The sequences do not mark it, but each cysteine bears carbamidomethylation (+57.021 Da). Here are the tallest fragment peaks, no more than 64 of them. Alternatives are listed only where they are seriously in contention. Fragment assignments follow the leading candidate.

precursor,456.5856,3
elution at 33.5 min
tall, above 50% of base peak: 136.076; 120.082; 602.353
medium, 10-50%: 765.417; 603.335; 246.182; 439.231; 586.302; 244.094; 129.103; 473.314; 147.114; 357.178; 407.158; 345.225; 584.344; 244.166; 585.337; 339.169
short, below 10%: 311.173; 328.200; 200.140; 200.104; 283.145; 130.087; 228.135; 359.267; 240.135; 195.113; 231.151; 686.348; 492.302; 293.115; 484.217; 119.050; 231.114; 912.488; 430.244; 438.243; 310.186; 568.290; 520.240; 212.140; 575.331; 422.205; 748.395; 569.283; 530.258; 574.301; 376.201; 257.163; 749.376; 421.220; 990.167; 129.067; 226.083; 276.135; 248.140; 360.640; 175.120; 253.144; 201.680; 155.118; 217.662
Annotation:
147.114  y(1)
246.182  y(2)
359.267  y(3)
473.314  y(4)
602.353  y(5)
765.417  y(6)
912.488  y(7)
257.163  b(2)
328.200  b(3)
603.335  b(5)
129.103  y(1)-H2O
130.087  y(1)-NH3
584.344  y(5)-H2O
748.395  y(6)-NH3
240.135  b(2)-NH3
310.186  b(3)-H2O
311.173  b(3)-NH3
438.243  b(4)-H2O
439.231  b(4)-NH3
586.302  b(5)-NH3
575.331  a(5)
200.104  int QA
200.140  int NI-CO
226.083  int EN-H2O
228.135  int NI
244.094  int EN
248.140  int QF-CO
276.135  int QF
293.115  int YE
339.169  int ENI-H2O
357.178  int ENI
407.158  int YEN
520.240  int YENI
120.082  Imm-F
136.076  Imm-Y
Best candidate: KQAQFYENIVK (0.99)
Modified residues: none | Chemical formula: C63H98N16O18 | Calculated mass: 1366.7245 Da | Precursor mass error: +7.6 ppm | Intensity explained: 84% | Bond coverage: 9 of 10 | Protein match: Dedicator of cytokinesis protein 1 (DOCK1, Q14185) | Protein positions: 1320-1330 | Organism: Homo sapiens | Observed mass: 1366.735 Da

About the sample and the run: Species of origin: Homo sapiens. The protease here was trypsin. Fragment ions were generated by HCD.